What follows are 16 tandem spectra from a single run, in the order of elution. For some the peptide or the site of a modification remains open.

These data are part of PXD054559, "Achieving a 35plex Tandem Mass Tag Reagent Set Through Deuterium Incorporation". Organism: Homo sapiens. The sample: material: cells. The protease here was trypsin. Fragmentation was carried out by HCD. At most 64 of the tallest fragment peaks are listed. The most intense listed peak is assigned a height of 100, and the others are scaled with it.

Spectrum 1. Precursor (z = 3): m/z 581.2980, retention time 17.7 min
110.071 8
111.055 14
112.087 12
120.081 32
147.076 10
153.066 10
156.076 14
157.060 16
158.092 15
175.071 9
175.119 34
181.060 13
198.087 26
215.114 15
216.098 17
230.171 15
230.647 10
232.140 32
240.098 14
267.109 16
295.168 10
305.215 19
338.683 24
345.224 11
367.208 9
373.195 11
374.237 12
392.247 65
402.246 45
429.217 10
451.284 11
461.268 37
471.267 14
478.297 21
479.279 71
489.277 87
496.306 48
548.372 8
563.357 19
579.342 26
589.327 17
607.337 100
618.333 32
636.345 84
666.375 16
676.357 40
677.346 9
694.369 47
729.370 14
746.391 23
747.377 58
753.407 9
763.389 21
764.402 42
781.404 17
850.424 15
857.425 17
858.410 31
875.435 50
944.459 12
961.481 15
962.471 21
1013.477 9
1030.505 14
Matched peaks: 175.119 -> y(1), 232.140 -> y(2), 345.224 -> y(3), 402.246 -> y(4), 489.277 -> y(5), 636.345 -> y(6), 764.402 -> y(7), 961.481 -> y(9), 392.247 -> b(1), 479.279 -> b(2), 607.337 -> b(3), 694.369 -> b(4), 781.404 -> b(5), 850.424 -> b(6), 158.092 -> y(1)-NH3, 215.114 -> y(2)-NH3, 471.267 -> y(5)-H2O, 618.333 -> y(6)-H2O, 746.391 -> y(7)-H2O, 747.377 -> y(7)-NH3, 875.435 -> y(8)-NH3, 944.459 -> y(9)-NH3, 1030.505 -> y(10)-H2O, 461.268 -> b(2)-H2O, 589.327 -> b(3)-H2O, 676.357 -> b(4)-H2O, 677.346 -> b(4)-NH3, 763.389 -> b(5)-H2O, 451.284 -> a(2), 579.342 -> a(3), 666.375 -> a(4), 753.407 -> a(5), 147.076 -> int(SS-CO), 157.060 -> int(SS(-18.01)), 175.071 -> int(SS), 198.087 -> int(S(-18.01)Q), 216.098 -> int(SQ), 112.087 -> immonium R-NH3, 120.081 -> immonium F, 305.215 -> tag ion
Candidates:
#1 (+304.21)-SSQSSS(-18.01)QQFSGIGR [probable, 85%]

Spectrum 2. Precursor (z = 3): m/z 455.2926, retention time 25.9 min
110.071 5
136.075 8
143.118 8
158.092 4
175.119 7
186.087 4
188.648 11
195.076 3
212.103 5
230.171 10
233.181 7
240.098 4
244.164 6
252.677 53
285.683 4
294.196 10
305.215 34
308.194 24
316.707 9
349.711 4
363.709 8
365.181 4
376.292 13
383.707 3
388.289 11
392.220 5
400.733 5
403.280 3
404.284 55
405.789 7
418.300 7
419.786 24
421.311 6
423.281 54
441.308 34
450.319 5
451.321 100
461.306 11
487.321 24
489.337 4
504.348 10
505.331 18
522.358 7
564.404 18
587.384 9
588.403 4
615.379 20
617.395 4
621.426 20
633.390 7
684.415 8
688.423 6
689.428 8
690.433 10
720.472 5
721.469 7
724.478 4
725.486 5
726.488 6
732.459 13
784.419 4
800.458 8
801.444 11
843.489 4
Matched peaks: no assignments
Candidates: none found

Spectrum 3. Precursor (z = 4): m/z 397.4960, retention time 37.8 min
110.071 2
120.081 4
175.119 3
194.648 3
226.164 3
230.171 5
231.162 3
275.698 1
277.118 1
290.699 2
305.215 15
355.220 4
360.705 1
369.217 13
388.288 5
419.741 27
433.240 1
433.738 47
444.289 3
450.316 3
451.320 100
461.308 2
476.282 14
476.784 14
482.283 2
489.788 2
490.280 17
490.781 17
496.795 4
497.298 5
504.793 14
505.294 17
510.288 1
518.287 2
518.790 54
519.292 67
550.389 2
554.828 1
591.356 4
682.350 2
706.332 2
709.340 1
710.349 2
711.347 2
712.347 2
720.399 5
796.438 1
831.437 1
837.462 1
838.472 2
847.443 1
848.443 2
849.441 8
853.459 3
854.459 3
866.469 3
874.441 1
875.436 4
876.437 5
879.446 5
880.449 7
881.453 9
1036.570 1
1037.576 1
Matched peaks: 451.320 -> y(1), 226.164 -> y(1)++, 550.389 -> y(2), 275.698 -> y(2)++, 231.162 -> b(1)++, 369.217 -> b(3)++, 866.469 -> b(4), 433.738 -> b(4)++, 490.280 -> b(5)++, 1036.570 -> b(6), 518.790 -> b(6)++, 591.356 -> b(2)-NH3, 720.399 -> b(3)-NH3, 360.705 -> b(3)-NH3++, 849.441 -> b(4)-NH3, 838.472 -> a(4), 277.118 -> int(FE), 120.081 -> immonium F, 305.215 -> tag ion, 490.781 -> b(5)++ 13C, 519.292 -> b(6)++ 13C, 1037.576 -> b(6) 13C
Candidates:
#1 (+304.21)-RFEELGVK(+304.21) via the M+1 peak [secure, 99%]

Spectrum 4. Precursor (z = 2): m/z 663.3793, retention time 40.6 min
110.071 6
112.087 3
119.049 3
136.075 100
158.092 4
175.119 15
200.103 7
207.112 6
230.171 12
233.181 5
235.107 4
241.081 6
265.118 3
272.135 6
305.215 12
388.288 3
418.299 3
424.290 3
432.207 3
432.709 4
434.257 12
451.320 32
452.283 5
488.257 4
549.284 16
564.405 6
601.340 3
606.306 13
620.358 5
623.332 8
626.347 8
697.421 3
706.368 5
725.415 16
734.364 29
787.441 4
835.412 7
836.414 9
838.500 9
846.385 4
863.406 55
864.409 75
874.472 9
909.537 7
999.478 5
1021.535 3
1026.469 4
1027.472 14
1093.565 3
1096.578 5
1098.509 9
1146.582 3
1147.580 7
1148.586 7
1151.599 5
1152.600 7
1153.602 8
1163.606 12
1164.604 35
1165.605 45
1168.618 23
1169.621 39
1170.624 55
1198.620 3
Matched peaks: 175.119 -> y(1), 488.257 -> y(4), 601.340 -> y(5), 787.441 -> y(7), 874.472 -> y(8), 452.283 -> b(1), 626.347 -> b(3), 725.415 -> b(4), 838.500 -> b(5), 909.537 -> b(6), 158.092 -> y(1)-NH3, 272.135 -> y(2)-NH3, 424.290 -> a(1), 697.421 -> a(4), 112.087 -> immonium R-NH3, 305.215 -> tag ion
Candidates:
#1 (+304.21)-FSSVLAQNR [probable, 90%]

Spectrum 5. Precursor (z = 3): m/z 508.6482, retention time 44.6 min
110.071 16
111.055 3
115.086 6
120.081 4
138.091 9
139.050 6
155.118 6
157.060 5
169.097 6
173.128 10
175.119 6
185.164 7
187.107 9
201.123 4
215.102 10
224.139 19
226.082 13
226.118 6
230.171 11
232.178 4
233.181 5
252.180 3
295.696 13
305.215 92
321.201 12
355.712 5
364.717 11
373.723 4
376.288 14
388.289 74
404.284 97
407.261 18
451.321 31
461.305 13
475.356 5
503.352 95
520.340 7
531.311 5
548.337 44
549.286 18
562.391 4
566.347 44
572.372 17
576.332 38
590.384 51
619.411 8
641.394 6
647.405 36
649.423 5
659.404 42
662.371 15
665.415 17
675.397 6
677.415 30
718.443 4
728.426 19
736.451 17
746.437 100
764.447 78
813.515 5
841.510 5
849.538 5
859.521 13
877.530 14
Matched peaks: no assignments
Candidates: none found

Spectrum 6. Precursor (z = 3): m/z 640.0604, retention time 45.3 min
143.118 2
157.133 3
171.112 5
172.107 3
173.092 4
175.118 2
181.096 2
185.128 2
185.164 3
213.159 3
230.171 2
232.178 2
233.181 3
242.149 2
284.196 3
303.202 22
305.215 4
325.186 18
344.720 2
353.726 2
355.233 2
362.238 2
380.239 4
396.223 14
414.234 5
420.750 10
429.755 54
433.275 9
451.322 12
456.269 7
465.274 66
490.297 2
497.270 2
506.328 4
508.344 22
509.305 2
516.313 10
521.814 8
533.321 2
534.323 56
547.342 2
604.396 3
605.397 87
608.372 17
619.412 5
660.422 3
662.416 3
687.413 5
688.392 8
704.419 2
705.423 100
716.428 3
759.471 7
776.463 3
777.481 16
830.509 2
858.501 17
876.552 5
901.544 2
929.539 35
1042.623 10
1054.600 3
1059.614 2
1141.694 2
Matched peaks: 451.322 -> y(1), 508.344 -> y(2), 605.397 -> y(3), 303.202 -> y(3)++, 353.726 -> y(4)++, 777.481 -> y(5), 876.552 -> y(6), 362.238 -> b(1), 433.275 -> b(2), 534.323 -> b(3), 688.392 -> b(5), 858.501 -> b(6), 429.755 -> b(6)++, 929.539 -> b(7), 465.274 -> b(7)++, 1042.623 -> b(8), 521.814 -> b(8)++, 1141.694 -> b(9), 344.720 -> y(4)-H2O++, 759.471 -> y(5)-H2O, 380.239 -> y(5)-H2O++, 516.313 -> b(3)-H2O, 420.750 -> b(6)-H2O++, 456.269 -> b(7)-H2O++, 506.328 -> a(3), 830.509 -> a(6), 901.544 -> a(7), 157.133 -> int(AL-CO), 171.112 -> int(VA), 173.092 -> int(AT), 185.128 -> int(AL), 185.164 -> int(LV-CO), 213.159 -> int(LV), 242.149 -> int(K(+42.01)A), 284.196 -> int(ALV), 325.186 -> int(PGK(+42.01)), 355.233 -> int(K(+42.01)AL), 396.223 -> int(PGK(+42.01)A), 143.118 -> immonium K(ac), 305.215 -> tag ion
Candidates:
#1 (+304.21)-GATPGK(+42.01)ALVATPGK(+304.21) [probable, 90%]

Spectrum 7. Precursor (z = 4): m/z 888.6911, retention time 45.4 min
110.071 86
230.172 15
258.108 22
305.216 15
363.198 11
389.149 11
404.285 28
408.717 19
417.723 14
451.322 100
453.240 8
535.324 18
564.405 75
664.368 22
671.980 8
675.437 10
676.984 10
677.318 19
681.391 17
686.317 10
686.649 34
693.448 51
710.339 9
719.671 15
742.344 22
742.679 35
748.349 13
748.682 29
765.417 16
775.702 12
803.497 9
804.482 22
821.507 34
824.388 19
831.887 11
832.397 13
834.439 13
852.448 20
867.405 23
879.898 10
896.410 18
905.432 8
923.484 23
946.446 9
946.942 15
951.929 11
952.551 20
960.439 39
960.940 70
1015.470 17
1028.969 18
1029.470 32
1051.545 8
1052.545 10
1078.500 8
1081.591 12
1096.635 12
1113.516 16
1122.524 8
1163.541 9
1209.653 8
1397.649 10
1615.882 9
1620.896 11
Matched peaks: 451.322 -> y(1), 564.405 -> y(2), 693.448 -> y(3), 821.507 -> y(4), 952.551 -> y(5), 1081.591 -> y(6), 1209.653 -> y(7), 404.285 -> b(1), 535.324 -> b(2), 664.368 -> b(3), 765.417 -> b(4), 852.448 -> b(5), 923.484 -> b(6), 1051.545 -> b(7), 1397.649 -> b(11), 831.887 -> b(13)++, 896.410 -> b(14)++, 960.439 -> b(15)++, 1028.969 -> b(16)++, 686.317 -> b(16)+++, 1078.500 -> b(17)++, 748.349 -> b(18)+++, 675.437 -> y(3)-H2O, 803.497 -> y(4)-H2O, 804.482 -> y(4)-NH3, 834.439 -> b(5)-H2O, 951.929 -> b(15)-NH3++, 1113.516 -> b(18)-NH3++, 258.108 -> int(QE), 389.149 -> int(QEM), 110.071 -> immonium H, 305.216 -> tag ion, 686.649 -> b(16)+++ 13C, 748.682 -> b(18)+++ 13C, 960.940 -> b(15)++ 13C, 1029.470 -> b(16)++ 13C, 1052.545 -> b(7) 13C
Candidates:
#1 (+304.21)-VMETSAQSSGDHQEQHVSVQEMQELK(+304.21) via the M+1 peak [probable, 90%]

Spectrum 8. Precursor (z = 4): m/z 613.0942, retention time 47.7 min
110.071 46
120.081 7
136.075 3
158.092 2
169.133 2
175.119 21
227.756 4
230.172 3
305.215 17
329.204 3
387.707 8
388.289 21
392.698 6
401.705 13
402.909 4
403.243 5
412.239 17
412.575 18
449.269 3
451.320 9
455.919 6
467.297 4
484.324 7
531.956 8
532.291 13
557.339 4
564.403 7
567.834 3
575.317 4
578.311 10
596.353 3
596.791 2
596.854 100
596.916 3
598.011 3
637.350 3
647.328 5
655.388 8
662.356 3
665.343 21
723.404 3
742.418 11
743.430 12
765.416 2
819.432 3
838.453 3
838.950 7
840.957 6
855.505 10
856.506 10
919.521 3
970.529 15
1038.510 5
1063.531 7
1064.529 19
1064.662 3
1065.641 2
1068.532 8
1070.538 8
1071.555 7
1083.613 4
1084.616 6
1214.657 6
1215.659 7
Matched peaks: 175.119 -> y(1), 484.324 -> y(4), 655.388 -> y(6), 742.418 -> y(7), 855.505 -> y(8), 970.529 -> y(9), 1083.613 -> y(10), 1214.657 -> y(11), 449.269 -> b(2), 578.311 -> b(3), 665.343 -> b(4), 401.705 -> b(5)++, 412.239 -> b(6)+++, 455.919 -> b(7)+++, 531.956 -> b(9)+++, 158.092 -> y(1)-NH3, 467.297 -> y(4)-NH3, 647.328 -> b(4)-H2O, 392.698 -> b(5)-H2O++, 637.350 -> a(4), 110.071 -> immonium H, 305.215 -> tag ion, 412.575 -> b(6)+++ 13C, 532.291 -> b(9)+++ 13C, 856.506 -> y(8) 13C, 1084.616 -> y(10) 13C, 1215.659 -> y(11) 13C
Candidates:
#1 (+304.21)-GSESHK(+304.21)MIDLSGNPVLR via the M+1 peak [secure, 99%]

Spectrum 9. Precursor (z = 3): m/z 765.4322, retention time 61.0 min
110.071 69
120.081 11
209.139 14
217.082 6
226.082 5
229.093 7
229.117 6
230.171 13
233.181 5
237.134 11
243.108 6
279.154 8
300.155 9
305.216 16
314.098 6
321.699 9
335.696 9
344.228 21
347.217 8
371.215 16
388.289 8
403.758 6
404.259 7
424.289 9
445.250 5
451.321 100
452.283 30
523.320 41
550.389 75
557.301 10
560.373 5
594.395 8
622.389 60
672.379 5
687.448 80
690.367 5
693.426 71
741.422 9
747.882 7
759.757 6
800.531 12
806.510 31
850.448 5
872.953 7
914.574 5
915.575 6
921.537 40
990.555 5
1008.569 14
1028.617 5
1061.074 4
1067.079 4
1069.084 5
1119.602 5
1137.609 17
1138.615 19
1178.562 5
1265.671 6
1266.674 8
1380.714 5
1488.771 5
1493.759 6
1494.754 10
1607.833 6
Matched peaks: 451.321 -> y(1), 550.389 -> y(2), 687.448 -> y(3), 344.228 -> y(3)++, 800.531 -> y(4), 914.574 -> y(5), 1028.617 -> y(6), 452.283 -> b(1), 523.320 -> b(2), 622.389 -> b(3), 693.426 -> b(4), 806.510 -> b(5), 921.537 -> b(6), 1008.569 -> b(7), 1137.609 -> b(8), 1265.671 -> b(9), 1493.759 -> b(11), 990.555 -> b(7)-H2O, 1119.602 -> b(8)-H2O, 424.289 -> a(1), 594.395 -> a(3), 209.139 -> int(HV-CO), 217.082 -> int(SE), 229.093 -> int(NN), 229.117 -> int(LD), 237.134 -> int(HV), 243.108 -> int(QN), 300.155 -> int(ALD), 110.071 -> immonium H, 120.081 -> immonium F, 305.216 -> tag ion, 915.575 -> y(5) 13C, 1138.615 -> b(8) 13C, 1266.674 -> b(9) 13C, 1494.754 -> b(11) 13C
Candidates:
#1 (+304.21)-FAVALDSEQNNIHVK(+304.21) via the M+1 peak [probable, 90%]

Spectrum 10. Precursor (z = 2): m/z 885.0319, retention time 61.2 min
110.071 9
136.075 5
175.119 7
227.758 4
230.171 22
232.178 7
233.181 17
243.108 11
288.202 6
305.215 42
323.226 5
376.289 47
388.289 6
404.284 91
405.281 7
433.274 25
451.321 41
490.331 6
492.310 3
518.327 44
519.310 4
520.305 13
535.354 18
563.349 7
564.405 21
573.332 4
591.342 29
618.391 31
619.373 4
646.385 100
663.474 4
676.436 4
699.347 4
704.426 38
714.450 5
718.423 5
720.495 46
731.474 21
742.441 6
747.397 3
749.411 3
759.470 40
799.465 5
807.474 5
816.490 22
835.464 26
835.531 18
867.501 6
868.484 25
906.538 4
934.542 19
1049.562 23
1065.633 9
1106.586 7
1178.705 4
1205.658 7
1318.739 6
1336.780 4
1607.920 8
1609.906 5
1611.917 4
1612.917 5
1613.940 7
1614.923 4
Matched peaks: 451.321 -> y(1), 564.405 -> y(2), 663.474 -> y(3), 720.495 -> y(4), 835.531 -> y(5), 1065.633 -> y(7), 1178.705 -> y(8), 1336.780 -> y(10), 433.274 -> b(1), 520.305 -> b(2), 591.342 -> b(3), 704.426 -> b(4), 835.464 -> b(5), 934.542 -> b(6), 1049.562 -> b(7), 1106.586 -> b(8), 1205.658 -> b(9), 1318.739 -> b(10), 573.332 -> b(3)-H2O, 405.281 -> a(1), 492.310 -> a(2), 563.349 -> a(3), 676.436 -> a(4), 807.474 -> a(5), 906.538 -> a(6), 305.215 -> tag ion
Candidates:
#1 (+304.21)-QSALMVN(+0.98)GVLK(+304.21) [secure, 99%]

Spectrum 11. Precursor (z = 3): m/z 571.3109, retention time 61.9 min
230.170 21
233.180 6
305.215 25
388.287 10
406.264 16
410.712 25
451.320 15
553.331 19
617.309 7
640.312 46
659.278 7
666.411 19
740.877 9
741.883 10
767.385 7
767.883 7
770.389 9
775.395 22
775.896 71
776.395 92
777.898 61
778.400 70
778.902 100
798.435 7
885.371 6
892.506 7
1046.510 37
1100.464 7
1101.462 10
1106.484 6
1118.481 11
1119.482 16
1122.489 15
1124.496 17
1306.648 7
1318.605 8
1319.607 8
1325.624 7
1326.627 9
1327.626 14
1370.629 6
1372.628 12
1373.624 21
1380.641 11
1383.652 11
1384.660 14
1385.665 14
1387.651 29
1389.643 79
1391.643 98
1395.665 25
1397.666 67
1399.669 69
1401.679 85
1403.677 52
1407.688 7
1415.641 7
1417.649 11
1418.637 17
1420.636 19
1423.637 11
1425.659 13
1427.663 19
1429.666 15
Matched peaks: 451.320 -> y(1), 410.712 -> y(4)++, 1046.510 -> y(6), 1306.648 -> y(8), 406.264 -> b(1), 553.331 -> b(2), 666.411 -> b(3), 892.506 -> b(5), 305.215 -> tag ion
Candidates:
#1 (+304.21)-TFLPEMSEK(+304.21) and a sodium ion in place of a proton (+21.982 Da), position not fixed by the fragments [outside chance, 25%]

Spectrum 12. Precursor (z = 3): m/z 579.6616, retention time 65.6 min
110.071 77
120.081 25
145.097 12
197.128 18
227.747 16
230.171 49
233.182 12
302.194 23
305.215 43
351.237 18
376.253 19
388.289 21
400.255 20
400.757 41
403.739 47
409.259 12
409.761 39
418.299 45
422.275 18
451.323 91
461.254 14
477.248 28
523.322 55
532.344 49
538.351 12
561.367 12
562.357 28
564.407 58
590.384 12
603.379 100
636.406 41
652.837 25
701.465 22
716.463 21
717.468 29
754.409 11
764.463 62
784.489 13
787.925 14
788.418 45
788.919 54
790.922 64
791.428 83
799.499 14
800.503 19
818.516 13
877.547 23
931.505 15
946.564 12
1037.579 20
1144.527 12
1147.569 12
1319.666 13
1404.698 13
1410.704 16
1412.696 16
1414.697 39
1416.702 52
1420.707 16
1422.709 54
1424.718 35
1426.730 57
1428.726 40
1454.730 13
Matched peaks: 451.323 -> y(1), 538.351 -> y(2), 784.489 -> y(4), 461.254 -> y(5)++, 1319.666 -> y(9), 418.299 -> b(1), 590.384 -> b(3), 120.081 -> immonium F, 305.215 -> tag ion
Candidates:
#1 (+304.21)-LTAPEDVFSK(+304.21), carrying a sodium ion in place of a proton (+21.982 Da) at an undetermined site [uncertain, 40%]

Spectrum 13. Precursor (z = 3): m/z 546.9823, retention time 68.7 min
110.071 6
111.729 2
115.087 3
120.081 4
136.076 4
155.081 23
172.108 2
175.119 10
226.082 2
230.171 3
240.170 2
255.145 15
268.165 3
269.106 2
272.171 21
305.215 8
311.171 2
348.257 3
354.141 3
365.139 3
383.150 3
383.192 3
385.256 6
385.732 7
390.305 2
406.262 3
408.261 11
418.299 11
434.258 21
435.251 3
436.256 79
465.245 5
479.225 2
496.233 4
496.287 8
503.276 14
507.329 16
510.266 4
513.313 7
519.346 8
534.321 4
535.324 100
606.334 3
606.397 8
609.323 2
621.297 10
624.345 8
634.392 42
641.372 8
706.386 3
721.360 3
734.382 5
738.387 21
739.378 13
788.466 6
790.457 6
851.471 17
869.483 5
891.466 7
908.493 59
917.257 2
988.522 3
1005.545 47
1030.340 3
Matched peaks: 175.119 -> y(1), 272.171 -> y(2), 385.256 -> y(3), 513.313 -> y(4), 641.372 -> y(6), 738.387 -> y(7), 851.471 -> y(8), 908.493 -> y(9), 1005.545 -> y(10), 503.276 -> y(10)++, 436.256 -> b(1), 535.324 -> b(2), 634.392 -> b(3), 788.466 -> b(5), 255.145 -> y(2)-NH3, 496.287 -> y(4)-NH3, 624.345 -> y(6)-NH3, 721.360 -> y(7)-NH3, 891.466 -> y(9)-NH3, 988.522 -> y(10)-NH3, 408.261 -> a(1), 507.329 -> a(2), 606.397 -> a(3), 155.081 -> int(PG), 226.082 -> int(D(-18.01)GA), 268.165 -> int(PGL), 354.141 -> int(D(-18.01)GAQ), 305.215 -> tag ion
Candidates:
#1 (+304.21)-MVVPGLD(-18.01)GAQIPR [probable, 90%]

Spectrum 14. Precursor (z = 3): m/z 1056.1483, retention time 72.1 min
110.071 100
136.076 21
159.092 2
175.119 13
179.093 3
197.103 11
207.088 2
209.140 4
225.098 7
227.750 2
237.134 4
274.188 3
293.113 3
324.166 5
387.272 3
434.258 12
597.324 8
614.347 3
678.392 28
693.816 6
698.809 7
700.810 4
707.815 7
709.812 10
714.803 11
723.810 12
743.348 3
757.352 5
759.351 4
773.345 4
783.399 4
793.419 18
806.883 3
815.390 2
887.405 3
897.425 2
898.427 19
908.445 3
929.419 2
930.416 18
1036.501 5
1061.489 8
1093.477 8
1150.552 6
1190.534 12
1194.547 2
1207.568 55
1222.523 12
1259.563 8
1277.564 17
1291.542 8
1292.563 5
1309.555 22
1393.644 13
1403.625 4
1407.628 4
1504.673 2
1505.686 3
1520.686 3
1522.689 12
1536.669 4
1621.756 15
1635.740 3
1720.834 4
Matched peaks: 175.119 -> y(1), 274.188 -> y(2), 387.272 -> y(3), 678.392 -> y(5), 793.419 -> y(6), 908.445 -> y(7), 1036.501 -> y(8), 1150.552 -> y(9), 1207.568 -> y(10), 1393.644 -> y(11), 1522.689 -> y(12), 1621.756 -> y(13), 1720.834 -> y(14), 434.258 -> b(1), 597.324 -> b(2), 815.390 -> b(3), 930.416 -> b(4), 1093.477 -> b(5), 1222.523 -> b(6), 1309.555 -> b(7), 723.810 -> b(8)++, 773.345 -> b(9)++, 887.405 -> b(11)++, 1190.534 -> y(10)-NH3, 1504.673 -> y(12)-H2O, 1505.686 -> y(12)-NH3, 1291.542 -> b(7)-H2O, 714.803 -> b(8)-H2O++, 197.103 -> int(SH-CO), 207.088 -> int(SH-H2O), 209.140 -> int(HV-CO), 225.098 -> int(SH), 237.134 -> int(HV), 293.113 -> int(YE), 324.166 -> int(SHV), 110.071 -> immonium H, 136.076 -> immonium Y, 159.092 -> immonium W
Candidates:
#1 (+304.21)-EYW(+31.99)DYESHVVEWGNQDDYQLVR [favoured, 75%]

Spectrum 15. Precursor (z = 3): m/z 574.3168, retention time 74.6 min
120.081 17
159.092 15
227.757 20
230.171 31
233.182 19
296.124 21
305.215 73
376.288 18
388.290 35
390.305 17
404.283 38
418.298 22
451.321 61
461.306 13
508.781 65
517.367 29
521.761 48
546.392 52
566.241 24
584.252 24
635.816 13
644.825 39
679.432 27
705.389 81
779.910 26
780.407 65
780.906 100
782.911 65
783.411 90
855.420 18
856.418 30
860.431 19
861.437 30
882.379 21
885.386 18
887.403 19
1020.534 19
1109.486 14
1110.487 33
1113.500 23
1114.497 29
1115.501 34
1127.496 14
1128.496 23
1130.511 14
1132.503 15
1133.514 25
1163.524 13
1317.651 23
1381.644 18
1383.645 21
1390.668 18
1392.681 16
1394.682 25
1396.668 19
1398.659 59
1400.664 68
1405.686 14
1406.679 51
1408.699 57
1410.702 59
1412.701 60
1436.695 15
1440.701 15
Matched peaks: 451.321 -> y(1), 679.432 -> y(3), 508.781 -> y(6)++, 1317.651 -> y(8), 404.283 -> b(1), 705.389 -> b(3), 376.288 -> a(1), 159.092 -> immonium W, 305.215 -> tag ion
Candidates:
#1 (+304.21)-VWDLSDIDK(+304.21) and a sodium ion in place of a proton (+21.982 Da), position not fixed by the fragments [probable, 90%]

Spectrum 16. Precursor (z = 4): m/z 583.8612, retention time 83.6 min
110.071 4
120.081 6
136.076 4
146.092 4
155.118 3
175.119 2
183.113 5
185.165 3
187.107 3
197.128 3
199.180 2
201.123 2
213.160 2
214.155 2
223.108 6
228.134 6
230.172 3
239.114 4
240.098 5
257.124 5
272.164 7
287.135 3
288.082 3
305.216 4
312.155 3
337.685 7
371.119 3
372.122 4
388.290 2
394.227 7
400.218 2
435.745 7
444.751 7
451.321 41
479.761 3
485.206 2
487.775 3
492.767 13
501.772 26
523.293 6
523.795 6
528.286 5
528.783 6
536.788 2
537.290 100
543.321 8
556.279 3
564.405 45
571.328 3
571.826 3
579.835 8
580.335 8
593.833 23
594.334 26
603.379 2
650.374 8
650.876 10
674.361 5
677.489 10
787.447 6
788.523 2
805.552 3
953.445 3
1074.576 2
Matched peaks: 451.321 -> y(1), 564.405 -> y(2), 677.489 -> y(3), 805.552 -> y(4), 543.321 -> b(2), 272.164 -> b(2)++, 674.361 -> b(3), 337.685 -> b(3)++, 787.447 -> b(4), 394.227 -> b(4)++, 444.751 -> b(5)++, 501.772 -> b(6)++, 537.290 -> b(7)++, 593.833 -> b(8)++, 650.374 -> b(9)++, 788.523 -> y(4)-NH3, 435.745 -> b(5)-H2O++, 492.767 -> b(6)-H2O++, 528.286 -> b(7)-H2O++, 185.165 -> int(LV-CO), 213.160 -> int(LV), 228.134 -> int(VQ), 257.124 -> int(QQ), 287.135 -> int(TNA), 400.218 -> int(LTNA), 110.071 -> immonium H, 305.216 -> tag ion, 528.783 -> b(7)-H2O++ 13C, 594.334 -> b(8)++ 13C, 650.876 -> b(9)++ 13C
Candidates:
#1 (+304.21)-THMLTNAILVQQIIK(+304.21) via the M+1 peak [secure, 99%]